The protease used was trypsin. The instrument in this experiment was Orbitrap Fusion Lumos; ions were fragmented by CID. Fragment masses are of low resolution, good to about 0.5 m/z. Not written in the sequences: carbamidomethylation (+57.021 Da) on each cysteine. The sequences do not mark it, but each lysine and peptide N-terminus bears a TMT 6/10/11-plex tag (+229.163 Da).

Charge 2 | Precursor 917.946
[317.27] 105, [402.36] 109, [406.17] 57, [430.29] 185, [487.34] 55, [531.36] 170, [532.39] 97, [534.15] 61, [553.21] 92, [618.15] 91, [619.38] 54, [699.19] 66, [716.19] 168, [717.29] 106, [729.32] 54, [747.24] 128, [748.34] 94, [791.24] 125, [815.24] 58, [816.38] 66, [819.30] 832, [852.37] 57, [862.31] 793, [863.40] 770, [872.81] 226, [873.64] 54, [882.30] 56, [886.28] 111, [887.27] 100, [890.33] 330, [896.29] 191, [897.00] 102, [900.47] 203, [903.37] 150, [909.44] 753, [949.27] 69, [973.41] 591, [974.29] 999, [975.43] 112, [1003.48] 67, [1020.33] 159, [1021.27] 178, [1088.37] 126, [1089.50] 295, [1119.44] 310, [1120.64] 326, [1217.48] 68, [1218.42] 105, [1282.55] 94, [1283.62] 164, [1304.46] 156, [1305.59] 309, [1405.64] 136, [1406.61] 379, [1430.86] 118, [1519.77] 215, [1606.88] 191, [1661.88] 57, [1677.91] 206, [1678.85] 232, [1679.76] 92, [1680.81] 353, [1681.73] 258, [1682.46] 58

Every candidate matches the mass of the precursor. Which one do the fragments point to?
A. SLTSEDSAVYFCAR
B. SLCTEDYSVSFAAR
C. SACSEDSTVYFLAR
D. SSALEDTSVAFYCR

Candidate A. Matched b and y ions: 21 for A, 4 for B, 1 for C and 7 for D.

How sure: 0.99
Ion assignments: b1 = 317.27; a2 = 402.36; y3 = 406.17; b2 = 430.29; y8 2+ = 487.34; b3 = 531.36; y4 = 553.21; b4 = 618.15; y5-NH3 = 699.19; y5 = 716.19; b5-H2O = 729.32; b5 = 747.24; y6 = 815.24; b6 = 862.31; y7 = 886.28; b7 = 949.27; y8 = 973.41; b8-NH3 = 1003.48; b8 = 1020.33; y9 = 1088.37; b9 = 1119.44; y10 = 1217.48; b10 = 1282.55; y11 = 1304.46; y12 = 1405.64